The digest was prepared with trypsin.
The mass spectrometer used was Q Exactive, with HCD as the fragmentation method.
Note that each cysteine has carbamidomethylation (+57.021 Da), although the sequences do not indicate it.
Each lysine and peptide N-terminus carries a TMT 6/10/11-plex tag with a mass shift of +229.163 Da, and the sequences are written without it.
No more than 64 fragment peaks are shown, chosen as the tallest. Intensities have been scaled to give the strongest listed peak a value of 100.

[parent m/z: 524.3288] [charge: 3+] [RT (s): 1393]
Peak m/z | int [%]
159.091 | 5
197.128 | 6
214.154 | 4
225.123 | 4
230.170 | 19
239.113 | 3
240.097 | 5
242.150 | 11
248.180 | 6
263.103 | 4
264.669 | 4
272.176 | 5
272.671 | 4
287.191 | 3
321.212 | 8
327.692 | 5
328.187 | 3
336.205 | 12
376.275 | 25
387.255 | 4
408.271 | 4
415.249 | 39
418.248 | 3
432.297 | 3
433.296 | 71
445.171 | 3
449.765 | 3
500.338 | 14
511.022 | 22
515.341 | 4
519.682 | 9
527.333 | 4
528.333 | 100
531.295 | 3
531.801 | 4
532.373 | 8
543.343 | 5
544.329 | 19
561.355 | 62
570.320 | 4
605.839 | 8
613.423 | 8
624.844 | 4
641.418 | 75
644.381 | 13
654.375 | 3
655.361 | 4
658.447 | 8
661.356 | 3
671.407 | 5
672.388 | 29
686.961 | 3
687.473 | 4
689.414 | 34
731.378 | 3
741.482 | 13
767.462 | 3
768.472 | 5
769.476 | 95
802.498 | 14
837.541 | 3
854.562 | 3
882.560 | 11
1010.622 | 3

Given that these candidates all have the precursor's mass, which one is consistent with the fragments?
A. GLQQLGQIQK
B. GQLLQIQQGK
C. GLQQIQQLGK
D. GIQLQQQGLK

B. The b and y ions that match come to 5 for A, 12 for B, 6 for C and 6 for D.

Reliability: secure
Annotated peaks: {"int(QL-CO)": 214.15, "intact tag": 230.17, "int(QL)": 242.15, "y3-NH3++": 272.67, "b1+": 287.19, "y1+": 376.28, "a2+": 387.26, "b2+": 415.25, "y2+": 433.30, "a3+": 500.34, "b3+": 528.33, "y3-H2O+": 543.34, "y3-NH3+": 544.33, "y3+": 561.36, "a4+": 613.42, "b4+": 641.42, "y4-H2O+": 671.41, "y4-NH3+": 672.39, "y4+": 689.41, "a5+": 741.48, "b5+": 769.48, "y5+": 802.50, "a6+": 854.56, "b6+": 882.56, "b7+": 1010.62}